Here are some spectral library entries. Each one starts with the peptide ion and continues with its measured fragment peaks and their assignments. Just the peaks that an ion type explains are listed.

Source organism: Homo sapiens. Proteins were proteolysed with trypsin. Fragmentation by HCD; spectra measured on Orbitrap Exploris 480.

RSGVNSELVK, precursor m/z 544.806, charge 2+
129.103 31 y1-H2O+
130.087 29 y1-NH3+
147.113 46 y1+
213.159 3 internal LV
228.171 4 y2-H2O+
246.183 18 y2+
292.152 7 b6-H2O++
301.158 5 b3+
356.673 13 b7-H2O++
357.167 5 b7-NH3++
359.268 5 y3+
365.680 7 b7++
400.229 3 b4+
514.274 9 b5+
535.801 4 precursor-H2O++
536.299 7 precursor-NH3++
583.297 6 b6-H2O+
601.309 12 b6+
702.356 12 a7+
713.323 7 b7-NH3+
730.350 100 b7+
815.440 23 a8+
826.410 4 b8-NH3+
843.435 73 b8+
914.508 36 y9-H2O+
942.502 33 b9+
Certainty: 0.99